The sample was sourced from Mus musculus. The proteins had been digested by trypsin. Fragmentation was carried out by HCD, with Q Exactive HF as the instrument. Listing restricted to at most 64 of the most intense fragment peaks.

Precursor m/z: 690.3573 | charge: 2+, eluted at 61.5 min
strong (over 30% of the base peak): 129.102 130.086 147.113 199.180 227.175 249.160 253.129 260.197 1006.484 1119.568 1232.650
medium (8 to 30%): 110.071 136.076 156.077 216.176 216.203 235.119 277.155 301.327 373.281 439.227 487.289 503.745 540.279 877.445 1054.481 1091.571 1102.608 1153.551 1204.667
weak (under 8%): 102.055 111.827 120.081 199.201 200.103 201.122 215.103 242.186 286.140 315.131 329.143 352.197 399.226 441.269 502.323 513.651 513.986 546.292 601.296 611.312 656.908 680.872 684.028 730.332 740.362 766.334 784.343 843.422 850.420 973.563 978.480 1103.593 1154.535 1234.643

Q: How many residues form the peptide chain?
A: Residues: 13.

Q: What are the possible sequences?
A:
- IIVDAQEATSVPH: highly likely

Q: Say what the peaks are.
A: a2 199.180, y2 253.129, b2 227.175, y2-H2O 235.119, y11 1153.551, y1 156.077, Imm-H 110.071, y10 1054.481, y4 439.227, y5 540.279, y6 611.312, y7 740.362, y8-H2O 850.420, int. VDA 286.140, y3 352.197, int. AQE 329.143, b4 441.269, Imm-E 102.055, int. DAQ 315.131, int. IVDA 399.226